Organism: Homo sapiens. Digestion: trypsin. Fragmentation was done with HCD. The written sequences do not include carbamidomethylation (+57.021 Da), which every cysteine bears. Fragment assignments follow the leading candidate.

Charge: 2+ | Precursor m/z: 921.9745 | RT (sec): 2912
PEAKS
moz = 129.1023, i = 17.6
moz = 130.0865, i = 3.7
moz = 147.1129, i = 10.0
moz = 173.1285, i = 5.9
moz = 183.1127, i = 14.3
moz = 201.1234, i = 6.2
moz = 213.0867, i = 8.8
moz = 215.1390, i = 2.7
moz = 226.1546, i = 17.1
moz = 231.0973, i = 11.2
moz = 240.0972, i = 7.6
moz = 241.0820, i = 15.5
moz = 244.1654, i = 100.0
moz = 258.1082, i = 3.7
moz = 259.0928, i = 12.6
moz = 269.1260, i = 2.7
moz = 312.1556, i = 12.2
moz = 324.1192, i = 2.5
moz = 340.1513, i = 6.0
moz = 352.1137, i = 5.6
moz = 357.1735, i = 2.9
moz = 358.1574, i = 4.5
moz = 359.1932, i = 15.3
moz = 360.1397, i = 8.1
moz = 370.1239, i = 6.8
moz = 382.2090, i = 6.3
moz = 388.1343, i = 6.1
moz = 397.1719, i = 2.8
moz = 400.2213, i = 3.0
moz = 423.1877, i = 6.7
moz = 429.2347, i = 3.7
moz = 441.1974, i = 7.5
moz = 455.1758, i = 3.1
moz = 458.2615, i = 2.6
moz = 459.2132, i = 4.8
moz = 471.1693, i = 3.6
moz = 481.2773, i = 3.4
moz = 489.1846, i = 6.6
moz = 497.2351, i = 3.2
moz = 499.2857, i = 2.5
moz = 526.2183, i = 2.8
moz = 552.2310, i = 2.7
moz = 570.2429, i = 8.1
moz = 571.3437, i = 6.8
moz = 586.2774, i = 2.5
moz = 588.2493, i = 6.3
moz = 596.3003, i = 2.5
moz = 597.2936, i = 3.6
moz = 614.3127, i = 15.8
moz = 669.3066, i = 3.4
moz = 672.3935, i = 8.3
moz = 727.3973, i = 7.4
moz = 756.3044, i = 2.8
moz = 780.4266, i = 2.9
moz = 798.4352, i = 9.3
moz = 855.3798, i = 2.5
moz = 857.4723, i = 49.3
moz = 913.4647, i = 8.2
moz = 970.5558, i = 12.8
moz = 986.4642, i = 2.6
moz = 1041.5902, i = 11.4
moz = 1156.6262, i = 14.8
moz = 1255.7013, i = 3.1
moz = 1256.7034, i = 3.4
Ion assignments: y1 (147.1129), y2 (244.1654), y3 (359.1932), y4 (458.2615), y5 (571.3437), y6 (672.3935), y8 (857.4723), y8++ (429.2347), y9 (970.5558), y10 (1041.5902), y11 (1156.6262), y12 (1255.7013), b2 (201.1234), b4 (459.2132), b5 (588.2493), b9 (986.4642), y1-H2O (129.1023), y1-NH3 (130.0865), y2-H2O (226.1546), b2-H2O (183.1127), b3-H2O (312.1556), b4-H2O (441.1974), b5-H2O (570.2429), b6-H2O (669.3066), b8-H2O (855.3798), a2 (173.1285), p-NH3++ (913.4647), int. DP (213.0867), int. TL (215.1390), int. TE (231.0973), int. EQ(deam)-H2O (241.0820), int. EQ(deam) (259.0928), int. TEQ(deam) (360.1397), int. EQ(deam)E-H2O (370.1239), int. EQ(deam)E (388.1343), int. IGQT (400.2213), int. TEQ(deam)E (489.1846), y12 iso1 (1256.7034)
Peptide matches:
1. VTEQ(deam)EVDAIGQTLVDPK (99%)
Formula: C79H131N19O31
Error: +4.7 ppm
Share of listed intensity explained: 79%
Backbone bonds with an ion: 13 of 16
Taxon: Homo sapiens
Precursor neutral mass: 1841.934 Da